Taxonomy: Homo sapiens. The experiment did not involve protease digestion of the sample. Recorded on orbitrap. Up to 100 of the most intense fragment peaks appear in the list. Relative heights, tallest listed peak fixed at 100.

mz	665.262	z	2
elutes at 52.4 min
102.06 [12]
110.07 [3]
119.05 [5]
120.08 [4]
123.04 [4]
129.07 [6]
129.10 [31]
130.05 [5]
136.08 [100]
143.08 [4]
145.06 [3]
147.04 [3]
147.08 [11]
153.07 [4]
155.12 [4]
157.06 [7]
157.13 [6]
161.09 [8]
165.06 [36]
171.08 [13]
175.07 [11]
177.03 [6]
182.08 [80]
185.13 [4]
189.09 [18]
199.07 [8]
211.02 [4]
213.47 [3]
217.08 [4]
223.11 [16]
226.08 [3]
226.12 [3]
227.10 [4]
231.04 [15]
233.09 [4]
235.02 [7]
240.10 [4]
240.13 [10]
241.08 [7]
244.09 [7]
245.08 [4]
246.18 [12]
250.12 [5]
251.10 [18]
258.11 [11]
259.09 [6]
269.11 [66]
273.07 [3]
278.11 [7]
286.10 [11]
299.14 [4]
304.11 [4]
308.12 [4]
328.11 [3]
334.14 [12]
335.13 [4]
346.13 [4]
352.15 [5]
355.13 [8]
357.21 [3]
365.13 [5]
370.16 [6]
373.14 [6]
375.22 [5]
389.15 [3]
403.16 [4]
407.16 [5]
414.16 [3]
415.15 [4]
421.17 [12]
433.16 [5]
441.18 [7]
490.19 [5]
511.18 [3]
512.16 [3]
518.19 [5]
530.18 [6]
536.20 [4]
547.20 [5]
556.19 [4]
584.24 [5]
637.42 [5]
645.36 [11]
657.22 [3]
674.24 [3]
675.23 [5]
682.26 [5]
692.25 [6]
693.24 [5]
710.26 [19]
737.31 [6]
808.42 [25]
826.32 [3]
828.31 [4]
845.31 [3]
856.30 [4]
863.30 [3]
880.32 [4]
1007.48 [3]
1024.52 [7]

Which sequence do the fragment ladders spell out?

The neutral mass calculated from the precursor m/z 665.262 and charge 2+ is 1328.509 Da.

The y series goes from the C-terminus, and its starting value is water plus a proton (19.018):
y1 182.08: +163.06 = Y
y2 269.11: +87.03 = S
y3 370.16: +101.05 = T
MH+ minus the last y ion: 959.36 = residues left unassigned

The b series is read from the N-terminus and starts from a proton (1.007):
b2 175.07: +174.06 = possibly A + C, or S + S
b3 304.11: +129.04 = E
b4 433.16: +129.05 = E
b5 547.20: +114.04 = N
b6 710.26: +163.06 = Y

The complement of y 370.16 lies 250.10 from b 710.26: possibly S + Y

Partial sequence: [gap 174.06]EENY[gap 250.10]TSY.

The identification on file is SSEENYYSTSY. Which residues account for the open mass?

174.06 = SS (calculated 174.064)
250.10 = YS (calculated 250.095)
Peptide mass: 1328.504 Da (calculated).

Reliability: almost certain, 99%
Identified fragments: 102.06 = immonium E, 136.08 = immonium Y, 147.08 = a2, 157.06 = b2-H2O, 161.09 = int ST-CO, 171.08 = int ST-H2O, 175.07 = b2, 182.08 = y1, 189.09 = int ST, 199.07 = int SE-H2O, 217.08 = int SE, 226.08 = int EN-H2O, 241.08 = int EE-H2O, 244.09 = int EN, 250.12 = int NY-CO, 251.10 = y2-H2O, 259.09 = int EE, 269.11 = y2, 278.11 = int NY, 286.10 = b3-H2O, 304.11 = b3, 328.11 = int SEE-H2O, 346.13 = int SEE, 352.15 = y3-H2O, 355.13 = int EEN-H2O, 370.16 = y3, 373.14 = int EEN, 389.15 = int ENY-H2O, 407.16 = int ENY, 414.16 = int YYS, 415.15 = b4-H2O, 433.16 = b4, 441.18 = int NYY, 530.18 = b5-NH3, 536.20 = int EENY, 547.20 = b5, 682.26 = a6, 692.25 = b6-H2O, 693.24 = b6-NH3, 710.26 = b6, 856.30 = b7-NH3